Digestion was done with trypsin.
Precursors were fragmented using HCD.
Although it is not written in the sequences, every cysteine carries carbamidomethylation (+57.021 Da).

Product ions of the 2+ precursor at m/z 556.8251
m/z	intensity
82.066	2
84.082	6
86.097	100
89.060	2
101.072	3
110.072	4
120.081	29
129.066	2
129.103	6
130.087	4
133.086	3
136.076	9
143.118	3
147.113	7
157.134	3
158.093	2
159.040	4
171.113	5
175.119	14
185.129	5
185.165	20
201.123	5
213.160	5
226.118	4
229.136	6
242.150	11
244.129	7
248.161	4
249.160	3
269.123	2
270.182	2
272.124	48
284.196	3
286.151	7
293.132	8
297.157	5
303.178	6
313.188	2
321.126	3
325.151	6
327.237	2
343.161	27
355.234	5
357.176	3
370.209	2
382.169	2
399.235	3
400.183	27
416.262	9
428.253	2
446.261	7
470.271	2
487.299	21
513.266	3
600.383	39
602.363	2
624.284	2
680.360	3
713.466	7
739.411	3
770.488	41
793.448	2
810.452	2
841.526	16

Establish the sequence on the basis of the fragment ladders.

The precursor has m/z 556.8251 and charge 2+, which gives a neutral mass of 1111.636 Da.

y ladder as read from the C-terminus, with water plus a proton (19.018) as the base:
y1 175.119: +156.101 = R
y2 303.178: +128.059 = Q
y3 416.262: +113.084 = L/I
y4 487.299: +71.037 = A
y5 600.383: +113.084 = L/I
y6 713.466: +113.083 = L/I
y7 770.488: +57.022 = G
y8 841.526: +71.038 = A
From the last y ion to the intact peptide (MH+): 271.12 = a gap that could be D + R

From the N-terminus, the b series, with one proton (1.007) as its origin:
b1 159.040: +158.033 = D with the terminal +43.01
b2 272.124: +113.084 = L/I
b3 343.161: +71.037 = A
b4 400.183: +57.022 = G
b5 513.266: +113.083 = L/I

Assigned peptide (+43.01)-DLAGIIAIQR, theoretical mass 1111.635 Da. The mass differences alone cannot distinguish L from I.

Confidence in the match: 99%
Fragment assignments:
y1 175.119
y2 303.178
y3 416.262
y4 487.299
y5 600.383
y6 713.466
y7 770.488
y8 841.526
b1 159.040
b2 272.124
b3 343.161
b4 400.183
b5 513.266
y1-NH3 158.093
y2-NH3 286.151
y3-NH3 399.235
y4-NH3 470.271
b3-H2O 325.151
b4-H2O 382.169
a2 244.129
AG internal 129.066
GI-CO internal 143.118
LA-CO internal 157.134
GI internal 171.113
LA internal 185.129
IQ internal 242.150
GII internal 284.196
AIQ internal 313.188
LAGI internal 355.234
imm(L/I) 86.097
imm(Q) 101.072